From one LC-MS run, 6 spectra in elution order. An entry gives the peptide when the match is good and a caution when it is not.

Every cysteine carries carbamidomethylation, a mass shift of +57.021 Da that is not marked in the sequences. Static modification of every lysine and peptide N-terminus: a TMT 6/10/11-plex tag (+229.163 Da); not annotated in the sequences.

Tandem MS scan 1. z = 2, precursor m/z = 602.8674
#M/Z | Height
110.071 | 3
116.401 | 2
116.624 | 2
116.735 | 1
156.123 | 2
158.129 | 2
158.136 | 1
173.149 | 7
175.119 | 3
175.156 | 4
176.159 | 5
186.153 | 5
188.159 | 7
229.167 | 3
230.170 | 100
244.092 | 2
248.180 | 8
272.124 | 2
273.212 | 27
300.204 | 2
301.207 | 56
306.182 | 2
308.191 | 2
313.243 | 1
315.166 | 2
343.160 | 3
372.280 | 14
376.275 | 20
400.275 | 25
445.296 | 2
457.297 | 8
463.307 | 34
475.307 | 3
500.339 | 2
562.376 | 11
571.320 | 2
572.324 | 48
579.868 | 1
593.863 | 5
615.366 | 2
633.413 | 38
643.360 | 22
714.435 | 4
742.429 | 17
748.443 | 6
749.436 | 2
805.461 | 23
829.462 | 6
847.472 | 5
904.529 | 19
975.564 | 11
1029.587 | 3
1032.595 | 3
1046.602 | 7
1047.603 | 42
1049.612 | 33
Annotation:
376.275 → y1 +K
463.307 → y2 +S
562.376 → y3 +V
633.413 → y4 +A
748.443 → y5 +D
805.461 → y6 +G
904.529 → y7 +V
301.207 → b1 +A
400.275 → b2 +V
457.297 → b3 +G
572.324 → b4 +D
643.360 → b5 +A
742.429 → b6 +V
829.462 → b7 +S
445.296 → y2-H2O
273.212 → a1
372.280 → a2
615.366 → a5
714.435 → a6
593.863 → p-H2O++
244.092 → GDA internal
272.124 → VGD internal
343.160 → VGDA internal
230.170 → whole tag
Candidate peptides:
1. AVGDAVSK (prob. 99%)

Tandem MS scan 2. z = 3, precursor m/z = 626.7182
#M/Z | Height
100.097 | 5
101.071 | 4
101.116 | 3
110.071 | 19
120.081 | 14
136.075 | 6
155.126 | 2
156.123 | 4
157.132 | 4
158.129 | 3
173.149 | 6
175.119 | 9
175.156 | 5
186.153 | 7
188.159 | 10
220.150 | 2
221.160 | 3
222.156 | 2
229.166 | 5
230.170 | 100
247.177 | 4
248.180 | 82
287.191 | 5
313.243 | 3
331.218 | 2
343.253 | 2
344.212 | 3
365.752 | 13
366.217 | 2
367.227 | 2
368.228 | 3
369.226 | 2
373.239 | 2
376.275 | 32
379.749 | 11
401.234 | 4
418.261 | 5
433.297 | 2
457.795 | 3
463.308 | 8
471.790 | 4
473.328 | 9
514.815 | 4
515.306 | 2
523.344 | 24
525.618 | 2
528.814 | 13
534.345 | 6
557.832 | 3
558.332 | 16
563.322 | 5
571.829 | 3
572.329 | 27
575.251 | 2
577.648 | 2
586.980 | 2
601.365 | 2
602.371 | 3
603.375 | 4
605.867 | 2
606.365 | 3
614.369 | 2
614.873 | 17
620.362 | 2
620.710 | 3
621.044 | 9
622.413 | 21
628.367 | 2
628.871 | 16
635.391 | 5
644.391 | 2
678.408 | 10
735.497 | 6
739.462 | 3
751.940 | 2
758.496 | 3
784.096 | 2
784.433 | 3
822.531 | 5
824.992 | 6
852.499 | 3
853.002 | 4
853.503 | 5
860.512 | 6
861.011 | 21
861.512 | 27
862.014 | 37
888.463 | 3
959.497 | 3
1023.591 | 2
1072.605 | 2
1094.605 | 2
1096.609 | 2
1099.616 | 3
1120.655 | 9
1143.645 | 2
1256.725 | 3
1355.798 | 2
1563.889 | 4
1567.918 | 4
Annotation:
376.275 → y1 +K
523.344 → y2 +F
622.413 → y3 +V
735.497 → y4 +I
822.531 → y5 +S
1120.655 → y8 +PSN
739.462 → y9++ +K
287.191 → b1 +G
401.234 → b2 +N
758.496 → b3 +K
379.749 → b3++
471.790 → b5++ +PS
528.814 → b6++ +N
1143.645 → b7 +S
572.329 → b7++
1256.725 → b8 +I
628.871 → b8++
1355.798 → b9 +V
678.408 → b9++
751.940 → b10++ +F
563.322 → b7-H2O++
620.362 → b8-NH3++
373.239 → a2
620.710 → p-H2O+++
621.044 → p-NH3+++
120.081 → Imm-F
230.170 → whole tag
Candidate peptides:
1. GNKPSNSIVFK (prob. 99%)

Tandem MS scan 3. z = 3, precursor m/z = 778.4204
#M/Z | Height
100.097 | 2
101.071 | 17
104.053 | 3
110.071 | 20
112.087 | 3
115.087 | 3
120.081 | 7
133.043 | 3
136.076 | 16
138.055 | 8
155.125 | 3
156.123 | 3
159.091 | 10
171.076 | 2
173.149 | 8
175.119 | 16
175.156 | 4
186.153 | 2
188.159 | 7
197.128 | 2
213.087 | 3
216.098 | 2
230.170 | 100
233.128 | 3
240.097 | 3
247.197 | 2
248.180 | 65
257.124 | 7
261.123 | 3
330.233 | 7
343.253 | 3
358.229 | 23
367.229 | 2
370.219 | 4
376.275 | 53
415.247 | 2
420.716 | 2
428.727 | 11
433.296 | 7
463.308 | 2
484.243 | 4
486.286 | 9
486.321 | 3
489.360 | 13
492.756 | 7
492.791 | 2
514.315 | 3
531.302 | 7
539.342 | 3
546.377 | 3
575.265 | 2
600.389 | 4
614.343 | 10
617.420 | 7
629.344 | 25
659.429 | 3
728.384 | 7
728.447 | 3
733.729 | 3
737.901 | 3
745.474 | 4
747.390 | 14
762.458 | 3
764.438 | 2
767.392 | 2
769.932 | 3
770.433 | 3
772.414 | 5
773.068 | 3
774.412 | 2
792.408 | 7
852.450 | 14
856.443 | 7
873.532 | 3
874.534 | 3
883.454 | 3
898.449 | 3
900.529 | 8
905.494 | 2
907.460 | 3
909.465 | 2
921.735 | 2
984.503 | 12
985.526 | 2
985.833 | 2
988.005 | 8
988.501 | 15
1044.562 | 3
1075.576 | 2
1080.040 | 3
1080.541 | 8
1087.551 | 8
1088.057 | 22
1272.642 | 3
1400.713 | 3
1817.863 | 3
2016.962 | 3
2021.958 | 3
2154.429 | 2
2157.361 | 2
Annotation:
376.275 → y1 +K
539.342 → y2 +Y
852.450 → y11++
988.005 → y14++ +GVD
358.229 → b1 +Q
415.247 → b2 +G
514.315 → b3 +V
629.344 → b4 +D
792.408 → b5 +Y
905.494 → b6 +I
531.302 → b7++ +R
1044.562 → b7-NH3
330.233 → a1
486.321 → a3
772.414 → p-NH3+++
101.071 → Imm-Q
112.087 → Imm-R-NH3
136.076 → Imm-Y
230.170 → whole tag
988.501 → y14++ isotope
Candidate peptides:
1. QGVDYIRPYQESQYK isolated at M+1 (prob. 99%)

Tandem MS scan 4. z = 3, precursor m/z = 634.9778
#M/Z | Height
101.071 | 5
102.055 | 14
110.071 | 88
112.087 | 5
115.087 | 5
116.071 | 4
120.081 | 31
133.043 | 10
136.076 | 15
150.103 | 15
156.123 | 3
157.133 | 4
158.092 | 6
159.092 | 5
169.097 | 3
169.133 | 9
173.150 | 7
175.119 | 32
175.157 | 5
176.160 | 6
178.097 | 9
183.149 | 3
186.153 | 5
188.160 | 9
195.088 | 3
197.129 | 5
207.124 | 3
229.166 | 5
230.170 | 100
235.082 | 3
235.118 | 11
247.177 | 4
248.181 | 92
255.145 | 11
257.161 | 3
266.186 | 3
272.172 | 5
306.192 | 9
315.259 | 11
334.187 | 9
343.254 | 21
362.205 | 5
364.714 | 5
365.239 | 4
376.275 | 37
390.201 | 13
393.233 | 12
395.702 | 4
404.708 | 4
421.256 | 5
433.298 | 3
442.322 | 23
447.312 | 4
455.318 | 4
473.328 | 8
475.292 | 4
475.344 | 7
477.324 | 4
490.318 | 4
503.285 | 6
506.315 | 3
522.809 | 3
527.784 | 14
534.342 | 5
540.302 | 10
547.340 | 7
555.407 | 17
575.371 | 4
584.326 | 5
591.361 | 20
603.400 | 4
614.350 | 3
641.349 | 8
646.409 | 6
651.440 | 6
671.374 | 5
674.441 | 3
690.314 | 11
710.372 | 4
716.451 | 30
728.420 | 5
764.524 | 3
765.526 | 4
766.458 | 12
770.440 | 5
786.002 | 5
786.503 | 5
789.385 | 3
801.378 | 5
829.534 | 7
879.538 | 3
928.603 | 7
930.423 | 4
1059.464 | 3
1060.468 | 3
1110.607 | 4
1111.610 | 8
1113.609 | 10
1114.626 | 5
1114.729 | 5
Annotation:
175.119 → y1 +R
421.256 → y3 +FV
534.342 → y4 +I
591.361 → y5 +G
728.420 → y6 +H
364.714 → y6++
393.233 → b1 +Y
540.302 → b2 +F
641.349 → b3 +T
801.378 → b4 +C
930.423 → b5 +E
1059.464 → b6 +E
158.092 → y1-NH3
257.161 → y2-NH3
365.239 → a1
102.055 → Imm-E
110.071 → Imm-H
112.087 → Imm-R-NH3
120.081 → Imm-F
133.043 → Imm-C(cam)
136.076 → Imm-Y
230.170 → whole tag
1060.468 → b6 isotope
Candidate peptides:
1. YFTCEENHGIFVR isolated at M+2 (prob. 80%)
2. YFTCEEN(+0.98)HGIFVR isolated at M+1 (prob. 15%)

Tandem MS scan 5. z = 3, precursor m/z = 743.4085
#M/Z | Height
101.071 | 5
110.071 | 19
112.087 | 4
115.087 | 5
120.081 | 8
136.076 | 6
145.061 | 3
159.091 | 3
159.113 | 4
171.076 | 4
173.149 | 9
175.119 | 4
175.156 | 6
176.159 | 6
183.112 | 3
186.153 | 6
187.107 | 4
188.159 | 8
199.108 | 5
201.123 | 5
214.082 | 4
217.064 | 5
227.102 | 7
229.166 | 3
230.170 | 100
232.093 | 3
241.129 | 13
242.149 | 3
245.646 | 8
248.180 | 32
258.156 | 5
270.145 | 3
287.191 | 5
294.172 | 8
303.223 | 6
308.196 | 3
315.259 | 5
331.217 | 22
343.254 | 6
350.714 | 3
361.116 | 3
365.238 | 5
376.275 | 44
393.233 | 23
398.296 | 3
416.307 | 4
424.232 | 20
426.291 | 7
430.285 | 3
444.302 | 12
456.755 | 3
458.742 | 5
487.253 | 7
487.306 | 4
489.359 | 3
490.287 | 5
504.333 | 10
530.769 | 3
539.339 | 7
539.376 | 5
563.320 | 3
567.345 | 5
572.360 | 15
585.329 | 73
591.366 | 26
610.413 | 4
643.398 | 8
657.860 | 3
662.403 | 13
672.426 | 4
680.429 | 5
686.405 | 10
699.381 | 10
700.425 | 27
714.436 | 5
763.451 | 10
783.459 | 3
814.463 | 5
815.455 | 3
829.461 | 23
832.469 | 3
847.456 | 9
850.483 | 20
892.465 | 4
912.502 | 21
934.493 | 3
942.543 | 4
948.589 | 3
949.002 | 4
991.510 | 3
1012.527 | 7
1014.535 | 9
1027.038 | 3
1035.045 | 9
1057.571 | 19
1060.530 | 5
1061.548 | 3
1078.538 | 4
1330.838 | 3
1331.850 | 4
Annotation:
376.275 → y1 +K
504.333 → y2 +Q
591.366 → y3 +S
662.403 → y4 +A
763.451 → y5 +T
850.483 → y6 +S
393.233 → b1 +Y
490.287 → b2 +P
700.425 → b4 +PL
847.456 → b5 +M(+15.99)
934.493 → b6 +S
991.510 → b7 +G
1078.538 → b8 +S
487.306 → y2-NH3
832.469 → y6-H2O
783.459 → b5-CH4SO
1060.530 → b8-H2O
365.238 → a1
672.426 → a4
214.082 → SGS-H2O internal
232.093 → SGS internal
308.196 → PPL internal
101.071 → Imm-Q
136.076 → Imm-Y
230.170 → whole tag
Candidate peptides:
1. YPPLM(+15.99)SGSLSVSTASQK isolated at M+1 (prob. 99%)

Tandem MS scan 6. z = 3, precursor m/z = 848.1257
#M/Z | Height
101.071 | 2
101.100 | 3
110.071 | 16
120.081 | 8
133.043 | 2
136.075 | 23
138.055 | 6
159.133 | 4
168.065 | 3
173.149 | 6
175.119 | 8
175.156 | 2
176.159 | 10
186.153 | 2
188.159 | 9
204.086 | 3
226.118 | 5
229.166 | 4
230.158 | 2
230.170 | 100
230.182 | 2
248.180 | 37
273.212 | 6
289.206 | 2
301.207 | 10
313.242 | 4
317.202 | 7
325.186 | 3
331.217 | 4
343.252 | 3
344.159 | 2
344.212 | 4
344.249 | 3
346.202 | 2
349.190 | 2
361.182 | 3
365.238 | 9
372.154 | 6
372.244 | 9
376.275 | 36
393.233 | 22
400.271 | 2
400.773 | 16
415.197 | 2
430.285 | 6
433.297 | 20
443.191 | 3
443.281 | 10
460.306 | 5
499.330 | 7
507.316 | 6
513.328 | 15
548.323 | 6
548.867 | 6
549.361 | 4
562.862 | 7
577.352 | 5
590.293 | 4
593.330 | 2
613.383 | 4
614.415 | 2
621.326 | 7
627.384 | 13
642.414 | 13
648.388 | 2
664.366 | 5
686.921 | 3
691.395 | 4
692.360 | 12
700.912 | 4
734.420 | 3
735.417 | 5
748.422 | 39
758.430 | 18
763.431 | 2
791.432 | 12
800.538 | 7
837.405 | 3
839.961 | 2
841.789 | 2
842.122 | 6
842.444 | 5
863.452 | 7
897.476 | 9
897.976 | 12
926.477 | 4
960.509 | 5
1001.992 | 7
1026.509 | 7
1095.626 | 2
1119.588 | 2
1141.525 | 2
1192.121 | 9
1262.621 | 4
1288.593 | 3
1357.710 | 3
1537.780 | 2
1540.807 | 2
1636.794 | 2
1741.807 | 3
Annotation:
376.275 → y1 +K
507.316 → y2 +M
691.395 → y4 +PS
346.202 → y4++
748.422 → y5 +G
863.452 → y6 +D
1026.509 → y7 +Y
301.207 → b1 +A
372.244 → b2 +A
443.281 → b3 +A
800.538 → b4 +K
400.773 → b4++
513.328 → b6++ +PQ
562.862 → b7++ +V
627.384 → b8++ +E
700.912 → b9++ +F
758.430 → b10++ +D
839.961 → b11++ +Y
897.476 → b12++ +D
273.212 → a1
344.249 → a2
841.789 → p-H2O+++
842.122 → p-NH3+++
325.186 → PQV internal
101.071 → Imm-Q
120.081 → Imm-F
136.075 → Imm-Y
230.170 → whole tag
897.976 → b12++ isotope
Candidate peptides:
1. AAAKPQVEFDYDGPSMK isolated at M+1 (prob. 99%)

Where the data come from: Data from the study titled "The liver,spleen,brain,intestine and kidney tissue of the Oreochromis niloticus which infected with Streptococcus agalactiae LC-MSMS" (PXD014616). The sample is from Oreochromis niloticus niloticus. Recorded for this sample: fraction: 10. The proteins were cleaved with trypsin. Fragment spectra were generated by HCD and measured on Q Exactive.